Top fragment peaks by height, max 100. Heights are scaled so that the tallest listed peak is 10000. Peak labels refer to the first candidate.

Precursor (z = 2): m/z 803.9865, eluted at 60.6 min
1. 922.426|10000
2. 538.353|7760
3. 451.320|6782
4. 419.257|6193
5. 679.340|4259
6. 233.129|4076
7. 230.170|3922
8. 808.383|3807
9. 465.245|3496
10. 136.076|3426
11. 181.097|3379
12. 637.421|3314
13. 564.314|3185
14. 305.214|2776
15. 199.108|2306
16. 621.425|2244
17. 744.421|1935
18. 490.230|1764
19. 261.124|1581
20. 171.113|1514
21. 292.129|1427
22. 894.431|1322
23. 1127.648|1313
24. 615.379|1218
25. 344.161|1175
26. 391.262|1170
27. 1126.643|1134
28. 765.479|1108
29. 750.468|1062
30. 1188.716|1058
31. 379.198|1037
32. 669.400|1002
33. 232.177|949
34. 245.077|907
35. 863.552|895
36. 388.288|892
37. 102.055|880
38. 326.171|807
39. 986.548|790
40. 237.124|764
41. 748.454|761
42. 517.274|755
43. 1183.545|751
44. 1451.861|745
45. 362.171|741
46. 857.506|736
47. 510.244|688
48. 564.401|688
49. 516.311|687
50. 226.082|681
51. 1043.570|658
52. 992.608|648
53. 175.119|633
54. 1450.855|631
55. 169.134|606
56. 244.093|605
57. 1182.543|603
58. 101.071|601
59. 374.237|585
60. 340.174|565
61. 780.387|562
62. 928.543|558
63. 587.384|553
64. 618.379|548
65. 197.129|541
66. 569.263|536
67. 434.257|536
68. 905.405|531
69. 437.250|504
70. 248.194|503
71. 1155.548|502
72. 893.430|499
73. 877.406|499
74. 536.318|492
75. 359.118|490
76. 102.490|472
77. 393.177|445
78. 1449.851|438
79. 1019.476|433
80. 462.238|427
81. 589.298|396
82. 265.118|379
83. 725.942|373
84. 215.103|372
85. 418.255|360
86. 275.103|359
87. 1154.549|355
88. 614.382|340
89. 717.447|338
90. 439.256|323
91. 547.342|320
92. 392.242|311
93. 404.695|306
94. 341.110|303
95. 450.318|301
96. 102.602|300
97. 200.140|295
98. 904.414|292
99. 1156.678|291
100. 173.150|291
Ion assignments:
| m/z | ion |
|---|---|
| 451.320 | y(1) |
| 564.401 | y(2) |
| 621.425 | y(3) |
| 750.468 | y(4) |
| 863.552 | y(5) |
| 1188.716 | y(8) |
| 419.257 | b(1) |
| 516.311 | b(2) |
| 615.379 | b(3) |
| 744.421 | b(4) |
| 857.506 | b(5) |
| 986.548 | b(6) |
| 1043.570 | b(7) |
| 391.262 | a(1) |
| 587.384 | a(3) |
| 326.171 | PVE internal |
| 439.256 | PVEL internal |
| 102.055 | imm. E |
| 305.214 | whole tag |
Rank 1: [TMTpro]-NPVELEGIK[TMTpro] - 99%
Modifications: a TMTpro tag on the N-terminus and a TMTpro tag on K9
Matched intensity: 24%
Backbone bonds with an ion: 8 of 8
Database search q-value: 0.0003
Taxon: Arabidopsis thaliana

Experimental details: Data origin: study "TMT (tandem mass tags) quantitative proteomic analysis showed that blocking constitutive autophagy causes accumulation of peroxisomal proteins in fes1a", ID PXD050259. Source species: Arabidopsis thaliana. Recorded for this sample: material: seedlings; medium: MS solid medium. Digest: trypsin. Instrument = Q Exactive HF; fragmentation = HCD.